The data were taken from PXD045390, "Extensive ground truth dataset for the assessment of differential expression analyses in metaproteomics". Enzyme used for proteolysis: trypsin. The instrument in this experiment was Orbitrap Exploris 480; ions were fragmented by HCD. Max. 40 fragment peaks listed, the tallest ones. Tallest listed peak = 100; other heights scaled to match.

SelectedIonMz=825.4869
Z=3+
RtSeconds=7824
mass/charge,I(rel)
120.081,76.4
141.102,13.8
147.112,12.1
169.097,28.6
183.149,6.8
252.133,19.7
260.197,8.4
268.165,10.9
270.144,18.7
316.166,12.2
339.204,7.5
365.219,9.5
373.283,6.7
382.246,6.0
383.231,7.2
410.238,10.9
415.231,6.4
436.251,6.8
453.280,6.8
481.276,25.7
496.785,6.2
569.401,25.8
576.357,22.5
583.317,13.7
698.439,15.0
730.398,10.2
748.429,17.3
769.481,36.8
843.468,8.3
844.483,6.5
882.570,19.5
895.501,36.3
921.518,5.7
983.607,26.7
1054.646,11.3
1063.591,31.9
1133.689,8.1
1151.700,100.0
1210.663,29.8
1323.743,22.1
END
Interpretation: AAGPIAPAVFPAFLPATLAEPVLIK [very strong, 99%]
Elemental formula: C121H192N26O29; Matched intensity: 90%; Bond coverage: 16 of 24; Observed mass: 2473.439 Da
What each peak is: 147.112 -> y1 | 260.197 -> y2 | 373.283 -> y3 | 569.401 -> y5 | 698.439 -> y6 | 769.481 -> y7 | 882.570 -> y8 | 983.607 -> y9 | 1054.646 -> y10 | 1151.700 -> y11 | 576.357 -> y11^2 | 410.238 -> b5 | 481.276 -> b6 | 748.429 -> b9 | 895.501 -> b10 | 1063.591 -> b12 | 1210.663 -> b13 | 1323.743 -> b14 | 1133.689 -> y11-H2O | 382.246 -> a5 | 453.280 -> a6 | 141.102 -> int. AP-CO | 169.097 -> int. AP | 252.133 -> int. PAT-H2O | 268.165 -> int. GPI | 270.144 -> int. PAT | 316.166 -> int. FPA | 339.204 -> int. AGPI | 383.231 -> int. LPAT | 415.231 -> int. PAVF | 120.081 -> F immonium